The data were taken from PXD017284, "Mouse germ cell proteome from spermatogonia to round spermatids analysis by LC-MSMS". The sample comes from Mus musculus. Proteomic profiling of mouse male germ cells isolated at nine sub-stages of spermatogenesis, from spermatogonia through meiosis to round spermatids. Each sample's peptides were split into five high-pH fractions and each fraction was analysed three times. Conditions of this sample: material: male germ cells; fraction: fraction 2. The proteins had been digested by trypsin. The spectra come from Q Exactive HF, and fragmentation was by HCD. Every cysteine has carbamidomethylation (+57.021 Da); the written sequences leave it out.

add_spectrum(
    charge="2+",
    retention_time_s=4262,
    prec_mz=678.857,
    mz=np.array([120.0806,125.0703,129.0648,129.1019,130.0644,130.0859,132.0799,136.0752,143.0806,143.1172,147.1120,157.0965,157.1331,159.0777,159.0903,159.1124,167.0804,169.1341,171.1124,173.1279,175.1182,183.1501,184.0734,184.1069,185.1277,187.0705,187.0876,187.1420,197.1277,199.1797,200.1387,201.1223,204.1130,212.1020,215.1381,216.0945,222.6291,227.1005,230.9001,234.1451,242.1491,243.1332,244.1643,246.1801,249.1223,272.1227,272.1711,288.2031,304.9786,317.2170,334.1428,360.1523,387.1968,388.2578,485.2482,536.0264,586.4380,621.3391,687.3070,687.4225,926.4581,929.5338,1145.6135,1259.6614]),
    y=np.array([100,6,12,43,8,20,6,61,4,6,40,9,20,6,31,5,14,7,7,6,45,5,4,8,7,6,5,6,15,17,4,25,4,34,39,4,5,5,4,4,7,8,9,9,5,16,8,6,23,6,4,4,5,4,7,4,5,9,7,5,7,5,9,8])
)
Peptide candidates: {"PNSEEIWLAAVK": 0.99}
Modified residues: none
Calculated mass: 1355.7085 Da
Share of listed intensity explained: 27%
Bond coverage: 8 of 11
Protein match: Pre-mRNA-processing factor 6 (Prpf6, Q91YR7)
Residues: 639-650
Species: Mus musculus
Peptide ends: one end was not made by the enzyme
Interpreted peaks: 129.1019: y1-H2O, 130.0859: y1-NH3, 147.1120: y1, 159.0903: immonium W, 184.1069: a2, 212.1020: b2, 242.1491: internal AAV, 246.1801: y2, 317.2170: y3, 388.2578: y4, 687.4225: y6, 929.5338: y8, 1145.6135: y10, 1259.6614: y11